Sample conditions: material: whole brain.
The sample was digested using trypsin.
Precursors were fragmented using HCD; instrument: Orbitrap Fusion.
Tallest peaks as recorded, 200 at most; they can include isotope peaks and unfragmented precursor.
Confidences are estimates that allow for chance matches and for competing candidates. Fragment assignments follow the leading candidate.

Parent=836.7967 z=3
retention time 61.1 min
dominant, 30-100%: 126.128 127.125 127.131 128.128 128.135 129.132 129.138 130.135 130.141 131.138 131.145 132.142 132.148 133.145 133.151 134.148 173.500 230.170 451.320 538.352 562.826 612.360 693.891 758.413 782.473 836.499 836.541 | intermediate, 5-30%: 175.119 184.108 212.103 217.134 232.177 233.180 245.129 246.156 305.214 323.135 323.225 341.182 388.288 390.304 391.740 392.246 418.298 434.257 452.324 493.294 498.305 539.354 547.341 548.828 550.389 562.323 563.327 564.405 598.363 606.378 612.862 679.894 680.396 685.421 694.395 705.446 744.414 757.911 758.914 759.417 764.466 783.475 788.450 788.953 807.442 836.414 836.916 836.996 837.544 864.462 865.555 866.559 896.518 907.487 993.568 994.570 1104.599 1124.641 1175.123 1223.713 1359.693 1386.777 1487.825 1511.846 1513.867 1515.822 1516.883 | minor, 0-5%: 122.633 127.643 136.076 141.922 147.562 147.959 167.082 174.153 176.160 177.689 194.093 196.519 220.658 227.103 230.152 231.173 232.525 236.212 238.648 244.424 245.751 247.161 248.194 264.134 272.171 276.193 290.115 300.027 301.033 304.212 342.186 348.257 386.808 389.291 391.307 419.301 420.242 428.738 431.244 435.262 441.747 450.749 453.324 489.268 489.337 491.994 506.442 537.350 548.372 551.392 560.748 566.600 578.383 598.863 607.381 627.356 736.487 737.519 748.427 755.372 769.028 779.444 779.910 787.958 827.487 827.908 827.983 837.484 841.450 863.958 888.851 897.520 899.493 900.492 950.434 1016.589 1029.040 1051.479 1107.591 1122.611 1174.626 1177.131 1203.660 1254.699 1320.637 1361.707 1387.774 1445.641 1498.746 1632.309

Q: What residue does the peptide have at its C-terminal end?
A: That is lysine (K).

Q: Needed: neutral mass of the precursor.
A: Neutral mass: 2507.368 Da; formula: (m/z − 1.00728) × 3.

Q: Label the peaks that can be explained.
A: 126.13 reporter | 127.13 reporter | 127.13 reporter | 128.13 reporter | 128.14 reporter | 129.13 reporter | 129.14 reporter | 130.14 reporter | 130.14 reporter | 131.14 reporter | 131.15 reporter | 132.14 reporter | 132.15 reporter | 133.15 reporter | 133.15 reporter | 134.15 reporter | 136.08 imm Y | 184.11 internal PN-CO | 212.10 internal PN | 217.13 internal PF-CO | 227.10 internal EP | 245.13 internal PF | 305.21 intact tag | 391.74 y4++ | 451.32 y1 | 452.32 y1 M+1 | 453.32 y1 M+2 | 498.31 b3++ | 538.35 y2 | 539.35 y2 M+1 | 562.83 b4++ | 563.33 b4++ M+1 | 612.36 b5++ | 612.86 b5++ M+1 | 685.42 y3 | 693.89 b6++ | 694.40 b6++ M+1 | 737.52 b1 | 758.41 b7++ | 758.91 b7++ M+1 | 759.42 b7++ M+2 | 764.47 y4-H2O | 782.47 y4 | 783.48 y4 M+1 | 863.96 b9++ | 864.46 b9++ M+1 | 866.56 b2 | 896.52 y5 | 897.52 y5 M+1 | 993.57 y6 | 994.57 y6 M+1 | 1104.60 y7-H2O | 1122.61 y7 | 1124.64 b4 | 1223.71 b5 | 1254.70 precursor++ | 1386.78 b6 | 1387.77 b6 M+1 | 1487.83 a7 | 1515.82 b7

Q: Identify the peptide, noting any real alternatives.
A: [TMTpro]-K[TMTpro]EEEVYEPNPFSK[TMTpro]
Confidence: near certain, 99%

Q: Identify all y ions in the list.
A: y1, y2, y3, y4, y5, y6 and y7.

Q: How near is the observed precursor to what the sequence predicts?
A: Error in ppm: -1.9 (calculated m/z 836.7983).

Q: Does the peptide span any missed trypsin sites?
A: Uncut after K1; total 1.